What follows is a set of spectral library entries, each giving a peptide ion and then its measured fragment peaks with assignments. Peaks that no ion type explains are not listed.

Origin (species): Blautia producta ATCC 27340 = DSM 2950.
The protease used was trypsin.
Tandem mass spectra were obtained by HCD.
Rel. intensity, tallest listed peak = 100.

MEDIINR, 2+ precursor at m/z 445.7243
102.05 : 16% (immonium E)
104.05 : 55% (immonium M)
175.12 : 14% (y1)
233.09 : 35% (a2)
261.09 : 17% (b2)
272.13 : 12% (y2-17)
289.16 : 12% (y2)
358.16 : 4% (int(EDI))
376.12 : 14% (b3)
385.22 : 5% (y3-17)
402.24 : 28% (y3)
515.33 : 43% (y4)
613.33 : 7% (y5-17)
630.36 : 100% (y5)
741.39 : 11% (y6-18)
759.40 : 64% (y6)
Reliability: secure, 99%